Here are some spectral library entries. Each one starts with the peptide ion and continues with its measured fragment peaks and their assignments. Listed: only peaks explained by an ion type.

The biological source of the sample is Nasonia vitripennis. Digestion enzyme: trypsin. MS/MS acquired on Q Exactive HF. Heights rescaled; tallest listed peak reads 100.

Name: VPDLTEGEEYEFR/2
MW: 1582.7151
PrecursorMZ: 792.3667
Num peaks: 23
120.081 30 imm. F
136.075 69 imm. Y
169.133 33 a(2)
175.119 69 y(1)
185.092 20 int(PD-CO)
197.128 33 b(2)
201.123 69 int(DL-CO)
213.087 90 int(PD)
215.139 25 int(LT)
229.117 59 int(DL)
312.154 44 b(3)
322.187 33 y(2)
326.171 55 int(PDL)
397.244 25 a(4)
425.238 18 b(4)
427.218 17 int(PDLT)
614.295 17 y(4)
742.829 74 y(12)++
929.398 90 y(7)
1058.440 69 y(8)
1159.488 100 y(9)
1272.566 36 y(10)
1387.594 52 y(11)
How sure: 99%